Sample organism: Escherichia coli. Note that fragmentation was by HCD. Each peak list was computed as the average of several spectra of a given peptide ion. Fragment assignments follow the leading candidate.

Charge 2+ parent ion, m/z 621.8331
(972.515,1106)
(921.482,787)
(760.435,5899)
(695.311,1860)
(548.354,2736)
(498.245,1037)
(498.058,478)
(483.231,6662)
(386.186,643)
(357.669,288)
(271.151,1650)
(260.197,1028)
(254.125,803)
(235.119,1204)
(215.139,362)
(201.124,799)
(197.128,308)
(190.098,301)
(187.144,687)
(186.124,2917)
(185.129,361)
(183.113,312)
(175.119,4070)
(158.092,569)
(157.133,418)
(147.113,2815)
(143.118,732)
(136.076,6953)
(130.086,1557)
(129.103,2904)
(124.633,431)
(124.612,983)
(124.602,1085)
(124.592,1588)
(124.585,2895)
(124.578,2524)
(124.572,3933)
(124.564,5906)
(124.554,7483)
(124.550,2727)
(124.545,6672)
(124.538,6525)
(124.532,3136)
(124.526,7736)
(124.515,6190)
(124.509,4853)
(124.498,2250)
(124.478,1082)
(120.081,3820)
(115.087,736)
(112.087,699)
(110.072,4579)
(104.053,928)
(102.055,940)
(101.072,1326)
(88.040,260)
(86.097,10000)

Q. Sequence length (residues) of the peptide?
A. Its length is 11 residues.

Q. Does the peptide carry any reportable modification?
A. None to report.

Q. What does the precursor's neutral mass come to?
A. First m/z − 1.00728, then × 2: 1241.652 Da.

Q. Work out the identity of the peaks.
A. 175.119 [y1 +R], 548.354 [y4 +LLF], 760.435 [y6 +PD], 972.515 [y8 +PD], 271.151 [b3 +GGR], 483.231 [b5 +PD], 695.311 [b7 +PD], 921.482 [b9 +LL], 158.092 [y1-NH3], 254.125 [b3-NH3], 86.097 [imm(L/I)], 88.040 [imm(D)], 112.087 [imm(R-NH3)], 120.081 [imm(F)]

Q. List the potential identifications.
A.
- GGRPDPDLLFR, probability 99%

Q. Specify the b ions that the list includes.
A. b3, b5, b7 and b9.

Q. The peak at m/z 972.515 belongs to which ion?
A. The peak at m/z 972.515 is the ion y8, which here means the last 8 residues (PDPDLLFR), charge 1+.

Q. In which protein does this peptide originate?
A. Protein TraG (traG, P33790), residues 241 to 251.